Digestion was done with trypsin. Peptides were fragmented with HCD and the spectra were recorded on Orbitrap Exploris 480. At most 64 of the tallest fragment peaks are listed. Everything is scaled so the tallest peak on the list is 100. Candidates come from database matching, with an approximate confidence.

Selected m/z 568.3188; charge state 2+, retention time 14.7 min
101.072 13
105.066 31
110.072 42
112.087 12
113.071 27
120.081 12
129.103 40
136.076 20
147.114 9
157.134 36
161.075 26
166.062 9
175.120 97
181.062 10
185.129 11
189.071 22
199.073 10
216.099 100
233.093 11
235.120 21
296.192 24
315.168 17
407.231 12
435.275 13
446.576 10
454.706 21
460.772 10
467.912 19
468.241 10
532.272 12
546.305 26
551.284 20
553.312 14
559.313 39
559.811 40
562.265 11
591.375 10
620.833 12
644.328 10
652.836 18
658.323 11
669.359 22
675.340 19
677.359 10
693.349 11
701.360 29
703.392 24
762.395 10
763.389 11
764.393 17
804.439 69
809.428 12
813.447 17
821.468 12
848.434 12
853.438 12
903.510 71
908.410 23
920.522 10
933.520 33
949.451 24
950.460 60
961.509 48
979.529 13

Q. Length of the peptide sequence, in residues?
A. A total of 9 residues.

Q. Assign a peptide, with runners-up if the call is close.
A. SQVTERFLR
Chance of being right: 0.99

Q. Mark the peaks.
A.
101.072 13 imm. Q
105.066 31 none
110.072 42 none
112.087 12 imm. R-NH3
113.071 27 none
120.081 12 imm. F
129.103 40 none
136.076 20 none
147.114 9 none
157.134 36 none
161.075 26 none
166.062 9 none
175.120 97 y1
181.062 10 none
185.129 11 none
189.071 22 none
199.073 10 b2-NH3
216.099 100 b2
233.093 11 none
235.120 21 none
296.192 24 y4²⁺
315.168 17 b3
407.231 12 none
435.275 13 y3
446.576 10 none
454.706 21 none
460.772 10 y7²⁺
467.912 19 none
468.241 10 none
532.272 12 none
546.305 26 ERFL internal
551.284 20 none
553.312 14 none
559.313 39 precursor-H2O²⁺
559.811 40 precursor-NH3²⁺
562.265 11 none
591.375 10 y4
620.833 12 none
644.328 10 none
652.836 18 none
658.323 11 none
669.359 22 none
675.340 19 none
677.359 10 none
693.349 11 none
701.360 29 b6
703.392 24 y5-NH3
762.395 10 none
763.389 11 none
764.393 17 none
804.439 69 y6-NH3
809.428 12 none
813.447 17 none
821.468 12 y6
848.434 12 b7
853.438 12 none
903.510 71 y7-NH3
908.410 23 none
920.522 10 none
933.520 33 a8
949.451 24 none
950.460 60 none
961.509 48 b8
979.529 13 none

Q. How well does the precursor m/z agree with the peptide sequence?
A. The calculated value is m/z 568.3146, and the resulting error is +7.5 ppm.